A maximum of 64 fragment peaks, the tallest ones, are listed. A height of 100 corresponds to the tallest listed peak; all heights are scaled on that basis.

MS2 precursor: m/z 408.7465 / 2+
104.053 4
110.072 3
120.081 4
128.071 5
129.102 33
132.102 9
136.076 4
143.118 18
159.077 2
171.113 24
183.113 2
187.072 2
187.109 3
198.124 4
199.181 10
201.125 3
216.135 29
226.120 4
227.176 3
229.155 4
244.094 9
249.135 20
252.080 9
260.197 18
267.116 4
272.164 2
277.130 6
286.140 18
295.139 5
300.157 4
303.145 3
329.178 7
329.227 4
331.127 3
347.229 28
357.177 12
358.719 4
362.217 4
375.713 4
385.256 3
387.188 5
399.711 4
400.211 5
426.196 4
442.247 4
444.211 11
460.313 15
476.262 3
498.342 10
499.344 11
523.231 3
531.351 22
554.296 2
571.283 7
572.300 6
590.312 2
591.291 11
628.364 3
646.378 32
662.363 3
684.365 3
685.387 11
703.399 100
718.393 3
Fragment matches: y_1 (132.102), a_2 (143.118), int. DA-CO (159.077), b_2 (171.113), int. LS-H2O (183.113), int. DA (187.072), int. SK-H2O (198.124), int. LS (201.125), int. SK (216.135), int. GDA (244.094), y_2 (260.197), b_3 (286.140), int. DAL (300.157), y_3 (347.229), b_4 (357.177), int. DALS (387.188), y_4 (460.313), y_5 (531.351), y_6-H2O (628.364), y_6 (646.378), b_7 (685.387), y_7 (703.399)
Hits:
  LGDALSKL	firm
Mods: none
Calculated mass: 815.4753 Da
Intensity explained: 60%
Bonds covered: 7 of 7
Neutral mass: 815.478 Da
Order not fixed by the main ion series: none

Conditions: Conditions of this sample: organism: Desulfofundulus kuznetsovii; strain: TPOSR; material: cells; genotype: wild type; treatment: electron donor: lactate (control); dose: 20 mM; time: mid-exponential phase; setting: 55 °C. Proteolysis: trypsin. The mass spectrometer used was Orbitrap Exploris 480, with HCD as the fragmentation method.